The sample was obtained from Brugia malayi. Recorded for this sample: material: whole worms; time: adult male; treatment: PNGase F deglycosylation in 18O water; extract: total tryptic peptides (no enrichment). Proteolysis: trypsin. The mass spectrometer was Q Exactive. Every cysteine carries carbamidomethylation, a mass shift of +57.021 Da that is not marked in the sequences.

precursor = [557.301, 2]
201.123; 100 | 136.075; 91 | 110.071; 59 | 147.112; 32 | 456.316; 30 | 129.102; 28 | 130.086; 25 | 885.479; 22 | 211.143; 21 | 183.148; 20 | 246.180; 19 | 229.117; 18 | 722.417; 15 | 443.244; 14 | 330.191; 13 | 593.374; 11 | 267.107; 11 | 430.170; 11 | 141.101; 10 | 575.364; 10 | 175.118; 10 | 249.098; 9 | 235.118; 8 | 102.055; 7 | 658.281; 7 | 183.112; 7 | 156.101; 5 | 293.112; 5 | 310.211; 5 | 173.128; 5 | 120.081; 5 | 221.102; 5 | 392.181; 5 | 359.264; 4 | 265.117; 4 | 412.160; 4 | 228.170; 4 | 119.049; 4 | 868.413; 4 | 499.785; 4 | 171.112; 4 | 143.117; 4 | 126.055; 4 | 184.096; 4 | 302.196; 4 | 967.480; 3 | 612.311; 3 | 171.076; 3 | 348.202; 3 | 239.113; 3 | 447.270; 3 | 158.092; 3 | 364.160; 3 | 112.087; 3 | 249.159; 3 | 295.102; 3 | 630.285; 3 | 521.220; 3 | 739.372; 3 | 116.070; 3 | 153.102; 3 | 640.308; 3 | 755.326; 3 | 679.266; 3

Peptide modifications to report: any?
Modifications to report: none.

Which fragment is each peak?
102.055: E immonium
110.071: H immonium
129.102: y1-18
130.086: y1-17
136.075: Y immonium
147.112: y1
183.148: internal PI-28
201.123: a2
211.143: internal PI
228.170: y2-18
229.117: b2
235.118: internal HP
239.113: internal EH-28
246.180: y2
249.098: internal EH-18
265.117: internal YE-28
267.107: internal EH
293.112: internal YE
310.211: internal PIV
348.202: internal HPI
359.264: y3
364.160: internal EHP
392.181: b3
412.160: internal YEH-18
430.170: internal YEH
443.244: y7^2+
447.270: internal HPIV
456.316: y4
499.785: y8^2+
521.220: b4
593.374: y5
630.285: a5
658.281: b5
722.417: y6
755.326: b6
868.413: b7
885.479: y7
967.480: b8

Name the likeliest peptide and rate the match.
DLYEHPIVK [99%]